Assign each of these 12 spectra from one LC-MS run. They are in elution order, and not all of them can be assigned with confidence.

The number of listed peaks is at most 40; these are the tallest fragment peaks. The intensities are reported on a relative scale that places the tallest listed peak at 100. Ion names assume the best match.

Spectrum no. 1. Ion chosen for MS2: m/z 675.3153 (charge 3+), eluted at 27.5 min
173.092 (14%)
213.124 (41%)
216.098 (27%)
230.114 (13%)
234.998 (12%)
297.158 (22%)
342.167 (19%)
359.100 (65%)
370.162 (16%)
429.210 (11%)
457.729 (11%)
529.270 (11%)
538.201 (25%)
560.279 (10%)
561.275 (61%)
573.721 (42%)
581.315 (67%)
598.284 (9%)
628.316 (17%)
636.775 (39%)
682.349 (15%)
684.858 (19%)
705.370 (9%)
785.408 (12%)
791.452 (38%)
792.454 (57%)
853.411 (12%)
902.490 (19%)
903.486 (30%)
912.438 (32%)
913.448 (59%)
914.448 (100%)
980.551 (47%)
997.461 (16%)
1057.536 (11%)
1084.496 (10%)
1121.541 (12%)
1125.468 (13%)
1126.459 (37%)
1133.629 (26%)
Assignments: 682.349 = y6 | 853.411 = y8 +GN | 997.461 = y10 +GS | 173.092 = b2 +TA | 598.284 = b6 | 1084.496 = b12
Ranked matches: {"TAEPAQPSSASGSGNSDDAIR[Label:13C(6)]": "90%"}

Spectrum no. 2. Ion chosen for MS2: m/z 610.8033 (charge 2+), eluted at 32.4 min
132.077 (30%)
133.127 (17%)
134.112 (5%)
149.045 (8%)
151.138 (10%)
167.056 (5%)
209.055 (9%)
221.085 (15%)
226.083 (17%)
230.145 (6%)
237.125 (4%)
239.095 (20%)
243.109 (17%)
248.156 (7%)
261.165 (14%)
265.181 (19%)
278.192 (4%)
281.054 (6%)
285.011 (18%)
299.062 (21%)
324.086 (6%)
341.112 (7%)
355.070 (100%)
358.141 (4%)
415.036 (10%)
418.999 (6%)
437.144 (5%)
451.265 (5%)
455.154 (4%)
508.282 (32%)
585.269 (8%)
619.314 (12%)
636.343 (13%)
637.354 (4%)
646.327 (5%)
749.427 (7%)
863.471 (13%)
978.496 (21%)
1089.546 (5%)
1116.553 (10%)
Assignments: 151.138 = y1 +K[Label:2H(4)] | 265.181 = y2 +N | 451.265 = y3 +W | 508.282 = y4 +G | 636.343 = y5 +Q | 749.427 = y6 +L | 863.471 = y7 +N | 978.496 = y8 +D | 243.109 = b2 +NQ | 358.141 = b3 +D | 585.269 = b5 +NL | 133.127 = y1-H2O | 134.112 = y1-NH3 | 248.156 = y2-NH3 | 619.314 = y5-NH3 | 226.083 = b2-NH3 | 341.112 = b3-NH3 | 455.154 = b4-NH3
Ranked matches: {"NQDNLQGWNK[Label:2H(4)]": "99%"}

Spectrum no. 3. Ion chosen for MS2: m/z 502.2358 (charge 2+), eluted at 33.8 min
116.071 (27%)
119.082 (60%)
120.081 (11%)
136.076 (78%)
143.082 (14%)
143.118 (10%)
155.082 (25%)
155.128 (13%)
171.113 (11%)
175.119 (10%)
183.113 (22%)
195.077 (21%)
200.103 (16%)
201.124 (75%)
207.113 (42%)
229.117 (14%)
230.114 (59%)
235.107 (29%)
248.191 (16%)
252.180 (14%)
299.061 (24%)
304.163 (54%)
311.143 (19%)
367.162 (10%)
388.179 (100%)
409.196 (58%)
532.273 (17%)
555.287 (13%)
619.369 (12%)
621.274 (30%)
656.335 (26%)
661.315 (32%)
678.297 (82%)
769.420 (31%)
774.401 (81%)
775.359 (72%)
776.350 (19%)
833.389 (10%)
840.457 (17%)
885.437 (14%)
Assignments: 409.196 = y2 +C[+125.0477]R[+6.0201] | 621.274 = y4 +PD | 311.143 = y4++ | 678.297 = y5 +G | 775.359 = y6 +P | 388.179 = y6++ | 229.117 = b2 +EV | 201.124 = a2 | 367.162 = PGPD internal
Ranked matches: {"EVPGPDC[+125.0477]R[+6.0201]": "55%", "anything else": "45%"}

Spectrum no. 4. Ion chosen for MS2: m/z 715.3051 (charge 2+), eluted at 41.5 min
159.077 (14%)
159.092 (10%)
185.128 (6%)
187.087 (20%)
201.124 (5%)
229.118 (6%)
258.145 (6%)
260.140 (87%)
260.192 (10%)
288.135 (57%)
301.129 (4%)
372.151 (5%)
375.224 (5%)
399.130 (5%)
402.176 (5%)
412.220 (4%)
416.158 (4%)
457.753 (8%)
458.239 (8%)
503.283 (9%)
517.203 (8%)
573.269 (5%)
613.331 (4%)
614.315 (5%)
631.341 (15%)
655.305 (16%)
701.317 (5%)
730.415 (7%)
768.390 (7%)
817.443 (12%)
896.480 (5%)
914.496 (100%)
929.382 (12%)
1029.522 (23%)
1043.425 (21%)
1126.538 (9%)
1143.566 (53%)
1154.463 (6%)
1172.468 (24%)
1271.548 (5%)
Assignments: 185.128 = y1 +R[+10.0083] | 458.239 = y3 +SW | 573.269 = y4 +D | 929.382 = y6 +C[+125.0477]Q | 1043.425 = y7 +N | 1172.468 = y8 +E | 1271.548 = y9 +V | 159.077 = b2 +SA | 258.145 = b3 +V | 1154.463 = y8-H2O | 159.092 = imm(W)
Ranked matches: {"SAVENC[+125.0477]QDSWR[+10.0083]": "90%"}

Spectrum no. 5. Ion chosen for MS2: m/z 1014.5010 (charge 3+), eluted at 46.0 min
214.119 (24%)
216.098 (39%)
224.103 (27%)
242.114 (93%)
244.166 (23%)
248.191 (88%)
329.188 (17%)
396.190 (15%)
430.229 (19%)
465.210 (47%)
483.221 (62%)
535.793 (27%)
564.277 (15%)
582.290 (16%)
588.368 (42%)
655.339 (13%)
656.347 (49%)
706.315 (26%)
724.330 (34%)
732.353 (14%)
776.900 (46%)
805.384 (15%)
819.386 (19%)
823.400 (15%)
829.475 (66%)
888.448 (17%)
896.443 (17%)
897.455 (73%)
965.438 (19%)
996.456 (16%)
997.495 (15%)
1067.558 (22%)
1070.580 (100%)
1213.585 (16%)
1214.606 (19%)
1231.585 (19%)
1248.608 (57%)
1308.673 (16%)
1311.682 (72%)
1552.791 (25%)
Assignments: 248.191 = y2 +PK[Label:2H(4)] | 588.368 = y6 | 829.475 = y9 +PGS | 1070.580 = y12 +PGS | 535.793 = y12++ | 1311.682 = y15 +PGS | 656.347 = y15++ | 1552.791 = y18 +PGS | 776.900 = y18++ | 897.455 = y21++ +PGS | 216.098 = b2 +TN | 430.229 = b4 +LT | 732.353 = b7 +SQS | 819.386 = b8 +S | 1248.608 = b12 | 888.448 = y21-H2O++ | 1231.585 = b12-NH3 | 224.103 = PGS-H2O internal | 242.114 = PGS internal | 396.190 = PGSPG internal | 483.221 = PGSPGS internal
Ranked matches: {"TNLTSQSSTTNLPGSPGSPGSPGSPGSPGSVPK[Label:2H(4)]": "90%"}

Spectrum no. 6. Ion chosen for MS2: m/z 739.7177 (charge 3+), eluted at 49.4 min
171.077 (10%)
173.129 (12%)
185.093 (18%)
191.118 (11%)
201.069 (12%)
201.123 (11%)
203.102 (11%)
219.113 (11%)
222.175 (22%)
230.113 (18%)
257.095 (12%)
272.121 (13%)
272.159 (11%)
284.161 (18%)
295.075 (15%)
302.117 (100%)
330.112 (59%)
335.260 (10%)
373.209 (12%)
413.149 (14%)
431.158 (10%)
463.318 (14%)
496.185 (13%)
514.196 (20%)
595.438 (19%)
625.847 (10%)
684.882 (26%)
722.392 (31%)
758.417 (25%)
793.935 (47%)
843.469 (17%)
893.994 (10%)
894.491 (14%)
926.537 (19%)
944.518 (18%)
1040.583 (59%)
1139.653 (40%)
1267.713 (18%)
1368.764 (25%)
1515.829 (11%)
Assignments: 222.175 = y2 +AK[+4.0251] | 335.260 = y3 +L | 463.318 = y5 +GA | 595.438 = y6 +K[+4.0251] | 926.537 = y9 +SED | 1040.583 = y10 +N | 1139.653 = y11 +V | 1267.713 = y12 +Q | 1368.764 = y13 +T | 684.882 = y13++ | 1515.829 = y14 +F | 758.417 = y14++ | 793.935 = y15++ +A | 843.469 = y16++ +V | 893.994 = y17++ +T | 944.518 = y18++ +T | 330.112 = b2 +TC[+125.0477] | 431.158 = b3 +T | 625.847 = y12-NH3++ | 413.149 = b3-H2O | 514.196 = b4-H2O | 302.117 = a2 | 173.129 = TV-CO internal | 185.093 = TT-H2O internal | 191.118 = AF-CO internal | 201.123 = TV internal | 203.102 = TT internal | 219.113 = AF internal | 230.113 = TQ internal | 272.159 = TVA internal | 373.209 = TTVA internal | 894.491 = y17++ iso1
Ranked matches: {"TC[+125.0477]TTVAFTQVNSEDK[+4.0251]GALAK[+4.0251]": "90%"}

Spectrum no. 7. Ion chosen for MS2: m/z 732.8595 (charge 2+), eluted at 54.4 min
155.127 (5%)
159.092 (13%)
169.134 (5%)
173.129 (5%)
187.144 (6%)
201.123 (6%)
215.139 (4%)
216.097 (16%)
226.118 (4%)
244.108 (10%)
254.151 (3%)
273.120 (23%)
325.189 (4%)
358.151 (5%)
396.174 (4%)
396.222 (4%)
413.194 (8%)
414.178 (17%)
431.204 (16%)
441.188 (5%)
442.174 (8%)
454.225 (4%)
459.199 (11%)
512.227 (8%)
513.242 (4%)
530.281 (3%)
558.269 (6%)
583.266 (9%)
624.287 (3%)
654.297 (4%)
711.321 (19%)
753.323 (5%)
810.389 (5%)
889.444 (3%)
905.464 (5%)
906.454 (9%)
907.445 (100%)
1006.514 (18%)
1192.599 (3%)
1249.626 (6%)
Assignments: 155.127 = y1 +K[+8.0142] | 512.227 = y3 +C[+125.0477]E | 583.266 = y4 +A | 654.297 = y5 +A | 711.321 = y6 +G | 810.389 = y7 +V | 907.445 = y8 +P | 454.225 = y8++ | 1006.514 = y9 +V | 1192.599 = y10 +W | 1249.626 = y11 +G | 216.097 = b2 +TN | 273.120 = b3 +G | 459.199 = b4 +W | 558.269 = b5 +V | 889.444 = y8-H2O | 441.188 = b4-H2O | 442.174 = b4-NH3 | 431.204 = a4 | 244.108 = GW internal | 254.151 = PVG internal | 325.189 = PVGA internal | 358.151 = NGW internal | 396.222 = PVGAA internal | 159.092 = imm(W)
Ranked matches: {"TNGWVPVGAAC[+125.0477]EK[+8.0142]": "90%"}

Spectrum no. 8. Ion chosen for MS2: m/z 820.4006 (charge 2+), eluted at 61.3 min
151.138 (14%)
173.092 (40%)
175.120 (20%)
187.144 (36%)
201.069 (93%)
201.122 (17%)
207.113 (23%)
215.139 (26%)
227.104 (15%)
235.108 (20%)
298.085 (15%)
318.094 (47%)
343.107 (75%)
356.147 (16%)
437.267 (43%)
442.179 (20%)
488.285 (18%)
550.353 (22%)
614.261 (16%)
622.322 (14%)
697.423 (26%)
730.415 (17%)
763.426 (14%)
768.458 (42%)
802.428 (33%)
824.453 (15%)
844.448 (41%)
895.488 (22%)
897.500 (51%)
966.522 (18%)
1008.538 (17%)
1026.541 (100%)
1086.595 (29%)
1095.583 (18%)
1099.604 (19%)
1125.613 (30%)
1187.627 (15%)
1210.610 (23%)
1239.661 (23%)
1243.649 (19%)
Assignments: 151.138 = y1 +K[+4.0251] | 437.267 = y4 +NTA | 550.353 = y5 +I | 697.423 = y6 +F | 768.458 = y7 +A | 897.500 = y8 +E | 1026.541 = y9 +E | 1125.613 = y10 +V | 1239.661 = y11 +N | 173.092 = b2 +TA | 614.261 = b5 +C[+125.0477]NV | 1008.538 = y9-H2O | 442.179 = C[+125.0477]NV internal
Ranked matches: {"TAC[+125.0477]NVEEAFINTAK[+4.0251]": "90%"}

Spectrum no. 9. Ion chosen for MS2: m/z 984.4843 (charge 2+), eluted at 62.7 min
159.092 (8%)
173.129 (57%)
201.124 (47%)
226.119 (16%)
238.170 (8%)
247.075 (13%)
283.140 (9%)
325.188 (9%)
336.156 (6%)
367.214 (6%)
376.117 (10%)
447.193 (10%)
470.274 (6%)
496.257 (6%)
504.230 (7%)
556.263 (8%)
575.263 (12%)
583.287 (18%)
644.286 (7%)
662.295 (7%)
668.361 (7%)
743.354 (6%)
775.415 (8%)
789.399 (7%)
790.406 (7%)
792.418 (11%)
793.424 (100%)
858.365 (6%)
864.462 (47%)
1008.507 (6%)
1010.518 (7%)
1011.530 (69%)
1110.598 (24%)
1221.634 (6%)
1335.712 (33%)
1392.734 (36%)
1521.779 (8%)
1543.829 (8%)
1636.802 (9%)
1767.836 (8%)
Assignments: 238.170 = y2 +SK[Label:2H(4)] | 367.214 = y3 +E | 496.257 = y4 +E | 583.287 = y5 +S | 793.424 = y7 +PL | 864.462 = y8 +A | 1011.530 = y9 +F | 1110.598 = y10 +V | 1335.712 = y12 +PQ | 668.361 = y12++ | 1392.734 = y13 +G | 1521.779 = y14 +E | 1636.802 = y15 +D | 1767.836 = y16 +M | 201.124 = b2 +TV | 447.193 = b4 +MD | 858.365 = b8 | 775.415 = y7-H2O | 1221.634 = y11-NH3 | 173.129 = a2 | 226.119 = PQ internal | 247.075 = MD internal | 283.140 = GPQ internal | 325.188 = PQV internal | 376.117 = MDE internal | 556.263 = PLSEE internal
Ranked matches: {"TVMDEGPQVFAPLSEESK[Label:2H(4)]": "99%"}

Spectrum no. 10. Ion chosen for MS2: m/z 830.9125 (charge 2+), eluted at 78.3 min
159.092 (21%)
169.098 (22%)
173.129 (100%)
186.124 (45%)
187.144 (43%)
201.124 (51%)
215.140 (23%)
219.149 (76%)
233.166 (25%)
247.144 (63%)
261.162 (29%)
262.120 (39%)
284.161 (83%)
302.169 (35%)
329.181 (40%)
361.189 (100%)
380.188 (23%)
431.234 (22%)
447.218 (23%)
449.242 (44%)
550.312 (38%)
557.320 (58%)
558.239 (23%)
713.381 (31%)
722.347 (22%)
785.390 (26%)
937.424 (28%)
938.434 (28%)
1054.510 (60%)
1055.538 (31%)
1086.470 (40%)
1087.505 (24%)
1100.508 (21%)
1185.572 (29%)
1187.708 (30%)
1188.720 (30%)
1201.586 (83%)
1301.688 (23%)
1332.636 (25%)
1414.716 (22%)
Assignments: 550.312 = y5 | 713.381 = y6 +Y | 1054.510 = y8 +C[+125.0477]L | 1201.586 = y9 +F | 1414.716 = y11 +NV | 247.144 = b2 +VF | 361.189 = b3 +N | 219.149 = a2
Ranked matches: {"VFNVFC[+125.0477]LYGNVEK[+4.0251]": "55%", "anything else": "45%"}

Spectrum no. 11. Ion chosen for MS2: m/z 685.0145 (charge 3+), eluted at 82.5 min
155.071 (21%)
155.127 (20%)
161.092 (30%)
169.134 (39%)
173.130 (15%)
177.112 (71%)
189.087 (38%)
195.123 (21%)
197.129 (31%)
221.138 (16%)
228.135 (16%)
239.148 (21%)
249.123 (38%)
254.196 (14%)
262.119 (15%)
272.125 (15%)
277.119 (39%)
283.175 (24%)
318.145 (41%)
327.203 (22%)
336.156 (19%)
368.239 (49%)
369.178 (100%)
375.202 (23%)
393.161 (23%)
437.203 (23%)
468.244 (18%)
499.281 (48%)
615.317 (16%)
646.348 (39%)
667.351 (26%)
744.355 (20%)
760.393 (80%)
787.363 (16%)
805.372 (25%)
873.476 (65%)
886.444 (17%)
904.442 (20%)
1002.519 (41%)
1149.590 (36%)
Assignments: 155.127 = y1 +K[Label:13C(6)15N(2)] | 254.196 = y2 +V | 368.239 = y3 +N | 499.281 = y4 +M | 646.348 = y5 +F | 760.393 = y6 +N | 873.476 = y7 +L | 1002.519 = y8 +E | 1149.590 = y9 +F | 189.087 = b2 +TS | 336.156 = b3 +F | 437.203 = b4 +T | 805.372 = b8 | 904.442 = b9 +V | 318.145 = b3-H2O | 615.317 = b6-H2O | 787.363 = b8-H2O | 161.092 = a2 | 169.134 = PV-CO internal | 197.129 = PV internal | 228.135 = LN internal | 249.123 = FT internal | 262.119 = NF internal | 272.125 = VGD internal | 277.119 = FE internal | 369.178 = PVGD internal | 375.202 = LNF internal | 393.161 = NFM internal | 468.244 = PVGDV internal
Ranked matches: {"TSFTPVGDVFELNFMNVK[Label:13C(6)15N(2)]": "99%"}

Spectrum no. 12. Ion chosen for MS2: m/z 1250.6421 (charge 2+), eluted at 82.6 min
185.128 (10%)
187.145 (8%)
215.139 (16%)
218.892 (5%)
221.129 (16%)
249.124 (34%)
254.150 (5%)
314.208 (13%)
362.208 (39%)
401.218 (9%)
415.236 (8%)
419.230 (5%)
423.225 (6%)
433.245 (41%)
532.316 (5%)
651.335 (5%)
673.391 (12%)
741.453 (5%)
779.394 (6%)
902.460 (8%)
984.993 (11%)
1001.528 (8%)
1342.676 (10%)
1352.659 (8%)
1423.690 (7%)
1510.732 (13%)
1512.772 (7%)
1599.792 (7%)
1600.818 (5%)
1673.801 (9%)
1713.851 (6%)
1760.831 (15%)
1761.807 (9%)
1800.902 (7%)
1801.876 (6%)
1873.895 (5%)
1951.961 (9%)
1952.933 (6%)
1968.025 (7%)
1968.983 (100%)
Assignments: 185.128 = y1 +R[+10.0083] | 673.391 = y5 | 902.460 = y7 +ND | 1001.528 = y8 +V | 1342.676 = y10 +C[+125.0477]I | 1512.772 = y12 +GL | 1599.792 = y13 +S | 1713.851 = y14 +N | 1800.902 = y15 +S | 1968.983 = y17 +PA | 984.993 = y17++ | 249.124 = b2 +TF | 362.208 = b3 +I | 433.245 = b4 +A | 532.316 = b5 +V | 1951.961 = y17-NH3 | 415.236 = b4-H2O | 221.129 = a2
Ranked matches: {"TFIAVPASNSGLC[+125.0477]IVNDELFVR[+10.0083]": "90%"}

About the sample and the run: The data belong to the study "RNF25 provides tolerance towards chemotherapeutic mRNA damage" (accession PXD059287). The sample is from Homo sapiens. Sample conditions: strain: HAP1; material: cells; dose: 5 µM; time: 4 hours; extract: diGly (ubiquitin remnant) peptide enrichment. Proteins were subjected to digestion with trypsin. Peptides were fragmented with HCD and the spectra were recorded on Q Exactive Plus.